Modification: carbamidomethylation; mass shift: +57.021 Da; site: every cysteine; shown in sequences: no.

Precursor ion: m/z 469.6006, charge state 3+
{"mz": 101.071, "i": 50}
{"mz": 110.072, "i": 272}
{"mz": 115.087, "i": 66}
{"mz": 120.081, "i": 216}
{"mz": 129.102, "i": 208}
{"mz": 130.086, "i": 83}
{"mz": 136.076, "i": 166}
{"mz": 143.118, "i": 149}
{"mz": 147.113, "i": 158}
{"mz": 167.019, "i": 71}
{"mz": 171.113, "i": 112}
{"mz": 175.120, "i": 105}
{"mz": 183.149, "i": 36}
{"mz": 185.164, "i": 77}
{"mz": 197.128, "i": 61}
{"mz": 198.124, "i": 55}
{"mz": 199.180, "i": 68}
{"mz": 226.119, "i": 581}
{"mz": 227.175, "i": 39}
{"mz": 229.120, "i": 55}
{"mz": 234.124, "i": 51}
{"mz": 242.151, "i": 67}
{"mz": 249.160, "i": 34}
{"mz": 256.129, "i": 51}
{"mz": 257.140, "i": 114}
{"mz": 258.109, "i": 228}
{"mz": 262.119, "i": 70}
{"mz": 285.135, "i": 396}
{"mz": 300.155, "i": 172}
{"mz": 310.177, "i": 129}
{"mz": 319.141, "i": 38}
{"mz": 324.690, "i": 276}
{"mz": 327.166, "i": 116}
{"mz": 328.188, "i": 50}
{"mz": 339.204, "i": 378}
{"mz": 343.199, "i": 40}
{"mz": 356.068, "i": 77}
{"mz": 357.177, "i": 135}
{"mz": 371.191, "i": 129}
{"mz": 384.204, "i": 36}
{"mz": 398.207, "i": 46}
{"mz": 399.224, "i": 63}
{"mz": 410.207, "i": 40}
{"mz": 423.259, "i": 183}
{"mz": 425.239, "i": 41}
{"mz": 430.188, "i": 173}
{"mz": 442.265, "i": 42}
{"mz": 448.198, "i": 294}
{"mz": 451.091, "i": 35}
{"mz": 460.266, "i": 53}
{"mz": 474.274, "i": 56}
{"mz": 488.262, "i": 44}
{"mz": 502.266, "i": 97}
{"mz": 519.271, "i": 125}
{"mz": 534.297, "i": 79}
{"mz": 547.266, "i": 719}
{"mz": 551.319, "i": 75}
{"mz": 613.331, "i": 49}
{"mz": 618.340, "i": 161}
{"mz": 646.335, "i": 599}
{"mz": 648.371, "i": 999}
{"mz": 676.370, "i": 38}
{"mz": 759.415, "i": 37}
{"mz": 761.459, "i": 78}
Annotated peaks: y1 at 147.113, y2 at 310.177, y3 at 423.259, y4 at 551.319, y5 at 648.371, y5++ at 324.690, y6 at 761.459, b2 at 285.135, b3 at 448.198, b4 at 547.266, b5 at 646.335, b6 at 759.415, y1-H2O at 129.102, y1-NH3 at 130.086, y4-NH3 at 534.297, b3-H2O at 430.188, a2 at 257.140, a4 at 519.271, a5 at 618.340, internal PQ-CO at 198.124, internal PQ at 226.119, internal QI at 242.151, internal IPQ at 339.204, internal FYV at 410.207, internal PQIY at 502.266, imm(Q) at 101.071, imm(H) at 110.072, imm(F) at 120.081, imm(Y) at 136.076
Ranking:
1) HFYVVIPQIYK, near certain, 99%
PTMs: none
Formula: C71H103N15O15
Explained intensity: 73%
Cleavages seen: 9 of 10
Protein: Formin-binding protein 1-like (FNBP1L, Q5T0N5)
Residues: 203-213
Organism: Homo sapiens
Neutral mass: 1405.780 Da

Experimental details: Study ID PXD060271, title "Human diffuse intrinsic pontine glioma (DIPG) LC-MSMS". The sample was taken from Homo sapiens. Recorded for this sample: material: cells; extract: anti-Flag immunoprecipitation. For digestion, trypsin was used. MS2 spectra: HCD, acquired on Q Exactive HF.